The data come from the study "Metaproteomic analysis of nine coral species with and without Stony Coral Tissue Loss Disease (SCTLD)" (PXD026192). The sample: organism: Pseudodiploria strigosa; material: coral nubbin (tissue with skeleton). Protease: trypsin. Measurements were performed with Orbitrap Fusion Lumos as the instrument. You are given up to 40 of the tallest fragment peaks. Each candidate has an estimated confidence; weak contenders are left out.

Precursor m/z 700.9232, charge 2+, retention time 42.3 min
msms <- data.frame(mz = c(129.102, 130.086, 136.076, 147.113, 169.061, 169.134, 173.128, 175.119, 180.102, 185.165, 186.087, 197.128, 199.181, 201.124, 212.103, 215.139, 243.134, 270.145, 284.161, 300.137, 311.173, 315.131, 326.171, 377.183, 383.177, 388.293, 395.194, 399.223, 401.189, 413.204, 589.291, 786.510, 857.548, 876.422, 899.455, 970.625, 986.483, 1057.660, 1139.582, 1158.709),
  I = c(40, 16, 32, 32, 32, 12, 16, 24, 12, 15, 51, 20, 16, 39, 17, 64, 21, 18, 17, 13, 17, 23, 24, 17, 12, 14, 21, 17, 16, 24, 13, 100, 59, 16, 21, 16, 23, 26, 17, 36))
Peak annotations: y1 +K at 147.113 | y3 +KI at 388.293 | y7 at 786.510 | y8 +A at 857.548 | y9 +L at 970.625 | y10 +S at 1057.660 | y11 +T at 1158.709 | b2 +EI at 243.134 | y1-H2O at 129.102 | y1-NH3 at 130.086 | b3-H2O at 326.171 | b4-H2O at 413.204 | a2 at 215.139 | SL-CO internal at 173.128 | SL internal at 201.124 | PSTI internal at 399.223
Proposed peptide: EITSLAPSTIKIK - about even; or EITSLAPSTLKIK - about even
The sequence fits with Ile and with Leu.
Observed mass: 1399.832 Da